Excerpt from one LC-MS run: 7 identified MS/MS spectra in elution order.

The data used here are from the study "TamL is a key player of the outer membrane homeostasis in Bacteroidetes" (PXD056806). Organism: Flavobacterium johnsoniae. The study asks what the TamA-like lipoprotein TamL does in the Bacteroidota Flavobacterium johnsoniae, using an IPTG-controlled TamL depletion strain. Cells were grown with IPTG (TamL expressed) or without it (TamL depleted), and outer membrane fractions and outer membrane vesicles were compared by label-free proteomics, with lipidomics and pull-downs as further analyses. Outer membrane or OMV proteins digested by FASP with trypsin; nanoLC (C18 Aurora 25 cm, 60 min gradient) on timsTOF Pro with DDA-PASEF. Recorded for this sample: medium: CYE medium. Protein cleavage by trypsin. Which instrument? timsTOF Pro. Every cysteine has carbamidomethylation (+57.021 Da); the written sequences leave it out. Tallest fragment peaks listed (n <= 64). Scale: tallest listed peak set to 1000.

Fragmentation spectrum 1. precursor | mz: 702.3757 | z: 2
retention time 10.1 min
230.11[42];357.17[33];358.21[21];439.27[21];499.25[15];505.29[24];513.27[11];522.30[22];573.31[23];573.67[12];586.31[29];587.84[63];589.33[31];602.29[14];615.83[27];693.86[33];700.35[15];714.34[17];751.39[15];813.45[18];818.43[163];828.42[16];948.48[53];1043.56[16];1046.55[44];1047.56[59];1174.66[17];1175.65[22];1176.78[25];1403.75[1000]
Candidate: TQKVENITQQSK - very likely, 90%
PTMs: none | Precursor mass error: -3.4 ppm | Bond coverage: 5 of 11 | Neutral mass: 1402.737 Da
Assignments:
230.11[42] b2;357.17[33] unassigned;358.21[21] b3;439.27[21] b4-H2O;499.25[15] unassigned;505.29[24] unassigned;513.27[11] b9-NH3^2+;522.30[22] unassigned;573.31[23] y5-H2O;573.67[12] unassigned;586.31[29] b5;587.84[63] unassigned;589.33[31] unassigned;602.29[14] unassigned;615.83[27] unassigned;693.86[33] p-NH3^2+;700.35[15] b6;714.34[17] unassigned;751.39[15] unassigned;813.45[18] b7;818.43[163] y7;828.42[16] unassigned;948.48[53] unassigned;1043.56[16] unassigned;1046.55[44] y9;1047.56[59] unassigned;1174.66[17] y10;1175.65[22] y10 M+1;1176.78[25] unassigned;1403.75[1000] p

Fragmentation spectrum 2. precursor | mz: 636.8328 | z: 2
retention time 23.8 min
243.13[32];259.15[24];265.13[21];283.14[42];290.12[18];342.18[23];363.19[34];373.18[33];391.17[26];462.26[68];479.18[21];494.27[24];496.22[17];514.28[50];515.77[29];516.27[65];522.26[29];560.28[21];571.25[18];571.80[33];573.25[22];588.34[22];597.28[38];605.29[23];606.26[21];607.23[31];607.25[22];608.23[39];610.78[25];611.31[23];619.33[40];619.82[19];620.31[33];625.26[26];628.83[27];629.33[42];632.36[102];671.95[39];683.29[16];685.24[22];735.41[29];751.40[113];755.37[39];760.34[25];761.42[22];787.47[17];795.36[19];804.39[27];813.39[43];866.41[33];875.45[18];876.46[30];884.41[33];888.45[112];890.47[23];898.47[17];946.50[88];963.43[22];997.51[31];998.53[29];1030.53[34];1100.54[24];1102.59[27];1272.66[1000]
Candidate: LEAAHYQLAEK - very likely, 90%
PTMs: none | Precursor mass error: +0.0 ppm | Bond coverage: 5 of 10 | Neutral mass: 1271.651 Da
Assignments:
243.13[32] b2;259.15[24] unassigned;265.13[21] unassigned;283.14[42] unassigned;290.12[18] unassigned;342.18[23] unassigned;363.19[34] unassigned;373.18[33] unassigned;391.17[26] unassigned;462.26[68] unassigned;479.18[21] unassigned;494.27[24] a5;496.22[17] unassigned;514.28[50] unassigned;515.77[29] y9^2+;516.27[65] unassigned;522.26[29] b5;560.28[21] unassigned;571.25[18] unassigned;571.80[33] unassigned;573.25[22] unassigned;588.34[22] unassigned;597.28[38] unassigned;605.29[23] unassigned;606.26[21] unassigned;607.23[31] unassigned;607.25[22] unassigned;608.23[39] unassigned;610.78[25] unassigned;611.31[23] unassigned;619.33[40] unassigned;619.82[19] unassigned;620.31[33] unassigned;625.26[26] unassigned;628.83[27] unassigned;629.33[42] unassigned;632.36[102] unassigned;671.95[39] unassigned;683.29[16] unassigned;685.24[22] unassigned;735.41[29] unassigned;751.40[113] y6;755.37[39] unassigned;760.34[25] unassigned;761.42[22] unassigned;787.47[17] unassigned;795.36[19] unassigned;804.39[27] unassigned;813.39[43] b7;866.41[33] unassigned;875.45[18] unassigned;876.46[30] unassigned;884.41[33] unassigned;888.45[112] y7;890.47[23] unassigned;898.47[17] unassigned;946.50[88] unassigned;963.43[22] unassigned;997.51[31] b9;998.53[29] unassigned;1030.53[34] y9;1100.54[24] unassigned;1102.59[27] unassigned;1272.66[1000] p

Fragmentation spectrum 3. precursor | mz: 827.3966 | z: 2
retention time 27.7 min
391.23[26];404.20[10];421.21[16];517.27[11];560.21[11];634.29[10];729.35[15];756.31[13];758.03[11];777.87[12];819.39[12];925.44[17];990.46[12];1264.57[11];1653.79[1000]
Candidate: VKYTGDFNPDGSPTR - very likely, 90%
PTMs: none | Precursor mass error: -0.5 ppm | Bond coverage: 3 of 14 | Neutral mass: 1652.779 Da
Assignments:
391.23[26] unassigned;404.20[10] unassigned;421.21[16] unassigned;517.27[11] y5;560.21[11] unassigned;634.29[10] unassigned;729.35[15] y7;756.31[13] unassigned;758.03[11] unassigned;777.87[12] unassigned;819.39[12] unassigned;925.44[17] b8;990.46[12] y9;1264.57[11] unassigned;1653.79[1000] p

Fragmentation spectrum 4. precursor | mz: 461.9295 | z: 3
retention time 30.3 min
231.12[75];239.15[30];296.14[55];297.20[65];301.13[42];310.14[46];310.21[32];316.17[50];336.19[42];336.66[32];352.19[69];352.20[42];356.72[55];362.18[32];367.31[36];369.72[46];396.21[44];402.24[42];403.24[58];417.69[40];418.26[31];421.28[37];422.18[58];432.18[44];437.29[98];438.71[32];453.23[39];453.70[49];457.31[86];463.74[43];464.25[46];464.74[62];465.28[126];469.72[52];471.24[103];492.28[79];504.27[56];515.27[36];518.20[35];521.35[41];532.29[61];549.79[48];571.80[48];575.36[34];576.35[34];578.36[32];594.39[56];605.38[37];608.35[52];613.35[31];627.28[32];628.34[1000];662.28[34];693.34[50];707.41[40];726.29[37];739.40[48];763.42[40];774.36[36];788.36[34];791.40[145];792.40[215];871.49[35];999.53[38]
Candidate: KITIHYPEQVR - near certain, 99%
PTMs: none | Precursor mass error: -0.3 ppm | Bond coverage: 5 of 10 | Neutral mass: 1382.767 Da
Assignments:
231.12[75] unassigned;239.15[30] unassigned;296.14[55] unassigned;297.20[65] b5^2+;301.13[42] unassigned;310.14[46] unassigned;310.21[32] unassigned;316.17[50] unassigned;336.19[42] unassigned;336.66[32] unassigned;352.19[69] unassigned;352.20[42] unassigned;356.72[55] unassigned;362.18[32] unassigned;367.31[36] unassigned;369.72[46] b6-H2O^2+;396.21[44] y6^2+;402.24[42] y3;403.24[58] unassigned;417.69[40] unassigned;418.26[31] unassigned;421.28[37] unassigned;422.18[58] unassigned;432.18[44] unassigned;437.29[98] unassigned;438.71[32] unassigned;453.23[39] unassigned;453.70[49] unassigned;457.31[86] unassigned;463.74[43] unassigned;464.25[46] unassigned;464.74[62] y7^2+;465.28[126] int(ITIH);469.72[52] unassigned;471.24[103] unassigned;492.28[79] unassigned;504.27[56] unassigned;515.27[36] unassigned;518.20[35] unassigned;521.35[41] unassigned;532.29[61] unassigned;549.79[48] unassigned;571.80[48] y9^2+;575.36[34] b5-H2O;576.35[34] b5-NH3;578.36[32] unassigned;594.39[56] unassigned;605.38[37] unassigned;608.35[52] unassigned;613.35[31] unassigned;627.28[32] unassigned;628.34[1000] y5;662.28[34] unassigned;693.34[50] unassigned;707.41[40] unassigned;726.29[37] unassigned;739.40[48] b6-NH3;763.42[40] unassigned;774.36[36] unassigned;788.36[34] unassigned;791.40[145] y6;792.40[215] unassigned;871.49[35] unassigned;999.53[38] unassigned

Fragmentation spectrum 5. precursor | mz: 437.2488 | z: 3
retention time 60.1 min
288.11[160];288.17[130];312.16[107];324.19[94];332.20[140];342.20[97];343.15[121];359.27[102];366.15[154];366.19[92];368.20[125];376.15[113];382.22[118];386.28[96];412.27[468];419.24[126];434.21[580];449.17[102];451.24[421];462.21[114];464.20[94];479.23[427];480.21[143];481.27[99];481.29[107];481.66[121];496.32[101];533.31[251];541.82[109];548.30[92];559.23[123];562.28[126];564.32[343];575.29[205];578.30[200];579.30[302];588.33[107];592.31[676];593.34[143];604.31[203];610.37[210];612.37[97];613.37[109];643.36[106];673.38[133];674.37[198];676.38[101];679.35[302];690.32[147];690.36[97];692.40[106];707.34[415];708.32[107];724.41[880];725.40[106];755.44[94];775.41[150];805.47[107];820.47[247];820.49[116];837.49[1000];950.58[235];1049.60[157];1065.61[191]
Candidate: MIDILNNHIVK - near certain, 99%
PTMs: none | Precursor mass error: +1.7 ppm | Bond coverage: 7 of 10 | Neutral mass: 1308.725 Da
Assignments:
288.11[160] unassigned;288.17[130] unassigned;312.16[107] unassigned;324.19[94] unassigned;332.20[140] unassigned;342.20[97] unassigned;343.15[121] unassigned;359.27[102] y3;366.15[154] int(NNH);366.19[92] unassigned;368.20[125] unassigned;376.15[113] unassigned;382.22[118] unassigned;386.28[96] unassigned;412.27[468] unassigned;419.24[126] unassigned;434.21[580] unassigned;449.17[102] unassigned;451.24[421] unassigned;462.21[114] unassigned;464.20[94] unassigned;479.23[427] unassigned;480.21[143] unassigned;481.27[99] unassigned;481.29[107] unassigned;481.66[121] unassigned;496.32[101] y4;533.31[251] y9^2+;541.82[109] unassigned;548.30[92] unassigned;559.23[123] unassigned;562.28[126] unassigned;564.32[343] unassigned;575.29[205] unassigned;578.30[200] unassigned;579.30[302] unassigned;588.33[107] unassigned;592.31[676] unassigned;593.34[143] y5-NH3;604.31[203] unassigned;610.37[210] y5;612.37[97] unassigned;613.37[109] unassigned;643.36[106] unassigned;673.38[133] unassigned;674.37[198] unassigned;676.38[101] unassigned;679.35[302] unassigned;690.32[147] unassigned;690.36[97] unassigned;692.40[106] unassigned;707.34[415] unassigned;708.32[107] unassigned;724.41[880] y6;725.40[106] unassigned;755.44[94] unassigned;775.41[150] unassigned;805.47[107] unassigned;820.47[247] y7-NH3;820.49[116] unassigned;837.49[1000] y7;950.58[235] y8;1049.60[157] unassigned;1065.61[191] y9

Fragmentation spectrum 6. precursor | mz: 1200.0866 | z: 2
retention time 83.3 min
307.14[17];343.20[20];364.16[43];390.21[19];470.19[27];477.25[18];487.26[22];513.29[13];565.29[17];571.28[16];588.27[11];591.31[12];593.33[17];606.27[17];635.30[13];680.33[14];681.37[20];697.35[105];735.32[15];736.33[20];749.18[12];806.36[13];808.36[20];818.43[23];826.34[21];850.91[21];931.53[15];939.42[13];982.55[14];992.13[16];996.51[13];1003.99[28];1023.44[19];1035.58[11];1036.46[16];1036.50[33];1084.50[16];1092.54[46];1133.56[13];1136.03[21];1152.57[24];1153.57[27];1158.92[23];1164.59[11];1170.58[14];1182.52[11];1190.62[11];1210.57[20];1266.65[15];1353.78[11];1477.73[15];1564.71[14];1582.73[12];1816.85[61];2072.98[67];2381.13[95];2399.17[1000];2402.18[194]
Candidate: VDLPSANPEEVSDDIIDLLGCK - very likely, 90%
PTMs: only the fixed ones | Precursor mass error: +0.5 ppm | Bond coverage: 8 of 21 | Neutral mass: 2398.159 Da
Assignments:
307.14[17] y2;343.20[20] unassigned;364.16[43] y3;390.21[19] unassigned;470.19[27] unassigned;477.25[18] y4;487.26[22] unassigned;513.29[13] unassigned;565.29[17] b6-H2O;571.28[16] unassigned;588.27[11] unassigned;591.31[12] unassigned;593.33[17] unassigned;606.27[17] unassigned;635.30[13] unassigned;680.33[14] b7-NH3;681.37[20] unassigned;697.35[105] b7;735.32[15] unassigned;736.33[20] unassigned;749.18[12] unassigned;806.36[13] unassigned;808.36[20] unassigned;818.43[23] y7;826.34[21] unassigned;850.91[21] unassigned;931.53[15] y8;939.42[13] unassigned;982.55[14] unassigned;992.13[16] unassigned;996.51[13] unassigned;1003.99[28] unassigned;1023.44[19] unassigned;1035.58[11] unassigned;1036.46[16] unassigned;1036.50[33] y19^2+;1084.50[16] unassigned;1092.54[46] unassigned;1133.56[13] b11-H2O;1136.03[21] unassigned;1152.57[24] unassigned;1153.57[27] unassigned;1158.92[23] unassigned;1164.59[11] unassigned;1170.58[14] unassigned;1182.52[11] unassigned;1190.62[11] unassigned;1210.57[20] unassigned;1266.65[15] unassigned;1353.78[11] unassigned;1477.73[15] unassigned;1564.71[14] b15-NH3;1582.73[12] unassigned;1816.85[61] y16;2072.98[67] unassigned;2381.13[95] unassigned;2399.17[1000] p;2402.18[194] unassigned

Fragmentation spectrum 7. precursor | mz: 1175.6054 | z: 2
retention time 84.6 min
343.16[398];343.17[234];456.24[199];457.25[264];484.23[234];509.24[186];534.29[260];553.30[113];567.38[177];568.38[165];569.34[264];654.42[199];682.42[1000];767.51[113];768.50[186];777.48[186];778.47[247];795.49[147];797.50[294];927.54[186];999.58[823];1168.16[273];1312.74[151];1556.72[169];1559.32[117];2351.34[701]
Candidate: NLDLILIPAFTTDNMSEMIAK - very likely, 90%
PTMs: none | Precursor mass error: +0.1 ppm | Bond coverage: 6 of 20 | Neutral mass: 2349.196 Da
Assignments:
343.16[398] b3;343.17[234] unassigned;456.24[199] b4;457.25[264] unassigned;484.23[234] unassigned;509.24[186] unassigned;534.29[260] unassigned;553.30[113] unassigned;567.38[177] unassigned;568.38[165] unassigned;569.34[264] b5;654.42[199] a6;682.42[1000] b6;767.51[113] unassigned;768.50[186] unassigned;777.48[186] b7-H2O;778.47[247] b7-NH3;795.49[147] b7;797.50[294] unassigned;927.54[186] unassigned;999.58[823] unassigned;1168.16[273] unassigned;1312.74[151] b12;1556.72[169] unassigned;1559.32[117] unassigned;2351.34[701] unassigned